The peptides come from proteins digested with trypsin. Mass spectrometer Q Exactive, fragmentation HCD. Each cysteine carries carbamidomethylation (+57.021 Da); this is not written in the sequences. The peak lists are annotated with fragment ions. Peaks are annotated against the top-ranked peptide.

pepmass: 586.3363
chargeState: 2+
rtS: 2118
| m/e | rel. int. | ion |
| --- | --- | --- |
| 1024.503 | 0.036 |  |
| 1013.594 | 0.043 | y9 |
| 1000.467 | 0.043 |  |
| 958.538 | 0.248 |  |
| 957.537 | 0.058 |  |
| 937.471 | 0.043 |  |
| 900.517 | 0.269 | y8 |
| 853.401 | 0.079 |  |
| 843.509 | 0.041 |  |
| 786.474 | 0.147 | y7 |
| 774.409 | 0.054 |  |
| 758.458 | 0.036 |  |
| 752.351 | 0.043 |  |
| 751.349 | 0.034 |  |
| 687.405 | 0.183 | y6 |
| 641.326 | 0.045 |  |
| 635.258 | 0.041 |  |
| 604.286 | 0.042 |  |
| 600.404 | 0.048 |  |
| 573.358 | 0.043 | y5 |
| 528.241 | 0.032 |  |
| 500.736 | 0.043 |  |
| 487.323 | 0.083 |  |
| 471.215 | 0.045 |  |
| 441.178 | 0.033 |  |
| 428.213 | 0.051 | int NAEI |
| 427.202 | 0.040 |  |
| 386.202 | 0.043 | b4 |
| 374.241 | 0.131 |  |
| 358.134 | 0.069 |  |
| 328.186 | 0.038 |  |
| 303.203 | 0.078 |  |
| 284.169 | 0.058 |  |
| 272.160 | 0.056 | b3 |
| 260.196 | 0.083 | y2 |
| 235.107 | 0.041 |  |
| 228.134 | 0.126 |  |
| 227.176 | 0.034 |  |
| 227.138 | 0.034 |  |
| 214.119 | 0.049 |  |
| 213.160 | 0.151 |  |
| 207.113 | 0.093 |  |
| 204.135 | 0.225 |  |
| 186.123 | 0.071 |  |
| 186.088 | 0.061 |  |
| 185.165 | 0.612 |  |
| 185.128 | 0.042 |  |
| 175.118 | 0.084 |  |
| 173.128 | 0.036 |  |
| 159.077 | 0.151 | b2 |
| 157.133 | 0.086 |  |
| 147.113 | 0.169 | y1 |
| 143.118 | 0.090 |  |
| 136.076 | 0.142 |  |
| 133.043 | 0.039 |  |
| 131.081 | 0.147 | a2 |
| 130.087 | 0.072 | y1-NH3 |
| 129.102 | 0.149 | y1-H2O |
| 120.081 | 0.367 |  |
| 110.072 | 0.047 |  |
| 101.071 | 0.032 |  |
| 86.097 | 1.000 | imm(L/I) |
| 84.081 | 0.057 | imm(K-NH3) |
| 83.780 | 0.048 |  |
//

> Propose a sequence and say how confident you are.
SAINVNAEIIK
Assignment confidence: confident
Lower-ranked matches: none close
Apparently also in the isolation window: LVDNQIIAVGK (2+), giving y2 204.135, b2 213.160, y3 303.203, b3 328.186, y4 374.241, y5 487.323, y6 600.404, y9 957.537